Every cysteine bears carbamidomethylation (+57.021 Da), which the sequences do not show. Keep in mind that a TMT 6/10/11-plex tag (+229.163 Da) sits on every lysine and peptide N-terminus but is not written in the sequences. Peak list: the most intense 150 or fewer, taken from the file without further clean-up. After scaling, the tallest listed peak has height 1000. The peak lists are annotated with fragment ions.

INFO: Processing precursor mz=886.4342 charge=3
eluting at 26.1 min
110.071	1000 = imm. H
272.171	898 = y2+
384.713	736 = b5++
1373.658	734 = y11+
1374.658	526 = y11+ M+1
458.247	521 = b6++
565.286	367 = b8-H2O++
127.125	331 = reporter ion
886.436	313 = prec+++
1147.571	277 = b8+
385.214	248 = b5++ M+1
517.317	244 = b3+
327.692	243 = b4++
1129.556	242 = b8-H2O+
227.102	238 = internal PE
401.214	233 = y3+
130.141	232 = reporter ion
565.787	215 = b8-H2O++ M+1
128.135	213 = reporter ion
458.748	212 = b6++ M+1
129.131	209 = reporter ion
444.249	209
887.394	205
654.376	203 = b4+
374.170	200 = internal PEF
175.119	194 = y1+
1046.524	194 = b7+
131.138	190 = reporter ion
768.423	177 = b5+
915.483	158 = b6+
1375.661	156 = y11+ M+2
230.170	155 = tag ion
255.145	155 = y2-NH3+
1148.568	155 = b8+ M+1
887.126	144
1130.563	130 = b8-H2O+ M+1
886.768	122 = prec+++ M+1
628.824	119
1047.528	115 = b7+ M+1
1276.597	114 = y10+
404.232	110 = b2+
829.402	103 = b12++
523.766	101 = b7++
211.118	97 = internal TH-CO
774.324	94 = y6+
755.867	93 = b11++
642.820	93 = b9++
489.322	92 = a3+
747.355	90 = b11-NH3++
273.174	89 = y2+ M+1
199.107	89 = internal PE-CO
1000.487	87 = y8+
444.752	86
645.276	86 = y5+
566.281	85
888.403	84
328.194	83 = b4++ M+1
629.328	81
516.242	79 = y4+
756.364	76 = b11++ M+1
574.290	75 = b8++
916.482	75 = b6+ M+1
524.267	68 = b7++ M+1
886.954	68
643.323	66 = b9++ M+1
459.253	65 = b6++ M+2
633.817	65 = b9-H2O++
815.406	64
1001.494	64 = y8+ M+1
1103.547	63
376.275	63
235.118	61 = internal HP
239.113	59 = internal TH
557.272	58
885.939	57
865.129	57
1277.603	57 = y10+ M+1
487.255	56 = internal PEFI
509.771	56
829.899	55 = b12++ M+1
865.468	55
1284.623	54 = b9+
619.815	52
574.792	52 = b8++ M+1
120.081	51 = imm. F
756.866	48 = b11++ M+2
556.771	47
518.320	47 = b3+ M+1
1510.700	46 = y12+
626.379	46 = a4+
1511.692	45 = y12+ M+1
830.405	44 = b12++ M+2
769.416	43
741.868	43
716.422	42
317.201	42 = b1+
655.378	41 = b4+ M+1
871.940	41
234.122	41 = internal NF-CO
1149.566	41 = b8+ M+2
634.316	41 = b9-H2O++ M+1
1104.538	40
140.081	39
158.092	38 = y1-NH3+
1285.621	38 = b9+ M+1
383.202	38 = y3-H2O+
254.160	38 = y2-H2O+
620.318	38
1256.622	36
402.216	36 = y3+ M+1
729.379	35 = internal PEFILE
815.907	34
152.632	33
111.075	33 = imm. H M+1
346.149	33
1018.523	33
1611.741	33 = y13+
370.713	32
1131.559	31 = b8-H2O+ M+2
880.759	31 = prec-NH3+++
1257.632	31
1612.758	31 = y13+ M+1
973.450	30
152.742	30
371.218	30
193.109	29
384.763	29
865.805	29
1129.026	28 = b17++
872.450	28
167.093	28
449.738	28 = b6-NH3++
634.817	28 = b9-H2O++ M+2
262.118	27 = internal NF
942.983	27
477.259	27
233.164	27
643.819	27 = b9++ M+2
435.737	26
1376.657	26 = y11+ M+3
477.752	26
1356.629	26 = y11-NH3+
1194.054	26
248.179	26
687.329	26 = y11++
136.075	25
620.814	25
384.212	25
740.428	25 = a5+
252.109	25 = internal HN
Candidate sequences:
- SSIHNFMTHPEFILEEDEPR (0.99)
PTMs: only the fixed ones
Calculated monoisotopic mass: 2656.2794 Da
Error: +0.5 ppm
Backbone bonds with an ion: 18 of 19
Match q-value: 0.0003
From protein: Calcium-transporting ATPase (ATP2B4, A0A1D5PJX0)
Species: Gallus gallus
Precursor neutral mass: 2656.281 Da
Residues whose order the peaks leave open: none

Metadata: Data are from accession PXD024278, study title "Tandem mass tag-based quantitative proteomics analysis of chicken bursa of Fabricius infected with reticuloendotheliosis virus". Organism of origin: Gallus gallus. Proteins were digested with trypsin. Data were collected with HCD fragmentation on Q Exactive Plus.